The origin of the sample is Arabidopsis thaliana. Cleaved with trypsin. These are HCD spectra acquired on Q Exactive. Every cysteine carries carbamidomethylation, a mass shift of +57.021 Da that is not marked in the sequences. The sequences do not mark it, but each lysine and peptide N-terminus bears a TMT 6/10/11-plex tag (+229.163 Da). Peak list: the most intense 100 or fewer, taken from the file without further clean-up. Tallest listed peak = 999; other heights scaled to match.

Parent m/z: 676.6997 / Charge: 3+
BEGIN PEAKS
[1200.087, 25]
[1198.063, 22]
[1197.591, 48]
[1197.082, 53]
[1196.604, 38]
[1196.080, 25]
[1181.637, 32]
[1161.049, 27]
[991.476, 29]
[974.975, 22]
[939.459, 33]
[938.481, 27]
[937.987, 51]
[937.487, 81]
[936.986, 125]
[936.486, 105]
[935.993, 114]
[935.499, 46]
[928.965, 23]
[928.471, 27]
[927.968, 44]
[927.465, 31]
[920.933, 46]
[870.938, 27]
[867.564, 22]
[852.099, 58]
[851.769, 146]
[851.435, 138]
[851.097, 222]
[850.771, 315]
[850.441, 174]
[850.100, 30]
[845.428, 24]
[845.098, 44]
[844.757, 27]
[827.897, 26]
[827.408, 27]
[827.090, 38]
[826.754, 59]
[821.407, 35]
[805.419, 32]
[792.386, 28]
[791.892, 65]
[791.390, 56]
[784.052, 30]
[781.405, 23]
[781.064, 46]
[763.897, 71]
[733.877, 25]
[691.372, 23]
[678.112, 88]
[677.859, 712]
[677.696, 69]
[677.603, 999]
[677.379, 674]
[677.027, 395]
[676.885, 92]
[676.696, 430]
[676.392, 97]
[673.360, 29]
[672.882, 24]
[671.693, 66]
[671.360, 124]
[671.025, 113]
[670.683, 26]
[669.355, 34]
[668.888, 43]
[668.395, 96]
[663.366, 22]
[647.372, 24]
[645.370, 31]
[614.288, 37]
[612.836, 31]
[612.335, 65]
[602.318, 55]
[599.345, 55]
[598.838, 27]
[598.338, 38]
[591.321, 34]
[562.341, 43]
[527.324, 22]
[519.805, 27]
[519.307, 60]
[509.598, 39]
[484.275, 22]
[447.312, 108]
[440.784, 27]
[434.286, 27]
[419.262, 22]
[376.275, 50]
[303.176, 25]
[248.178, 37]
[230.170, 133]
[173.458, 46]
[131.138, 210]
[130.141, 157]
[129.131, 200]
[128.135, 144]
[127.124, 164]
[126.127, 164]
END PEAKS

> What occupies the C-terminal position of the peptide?
Lysine, written K.

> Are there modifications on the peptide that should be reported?
None to report.

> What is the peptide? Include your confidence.
KYSAEGENEDAK - very high

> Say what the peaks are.
y1 376.275
y2 447.312
y3 562.341
y4 691.372
y5 805.419
y7 991.476
b3++ 419.262
b5++ 519.307
b7++ 612.335
b8++ 669.355
b9++ 733.877
b10++ 791.390
y4-H2O 673.360
parent-H2O+++ 670.683
parent-NH3+++ 671.025
parent+++ 676.696
whole tag 230.170
tag reporter 126.127
tag reporter 127.124
tag reporter 128.135
tag reporter 129.131
tag reporter 130.141
tag reporter 131.138
b5++ isotope 519.805
b7++ isotope 612.836
parent-NH3+++ isotope 671.360
parent-NH3+++ 2nd isotope 671.693
parent+++ isotope 677.027
b10++ isotope 791.892

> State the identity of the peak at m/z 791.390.
m/z 791.390 is assigned as b10++, that is, the first 10 residues (KYSAEGENED), charge 2+.

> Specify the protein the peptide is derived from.
Fructose-bisphosphate aldolase 3, chloroplastic (FBA3, Q9ZU52), residues 370 to 381 (not unique: other genes encoding it, 1).

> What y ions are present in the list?
y1, y2, y3, y4, y5 and y7.

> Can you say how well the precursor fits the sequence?
Error -0.4 ppm vs. calculated m/z 676.6999.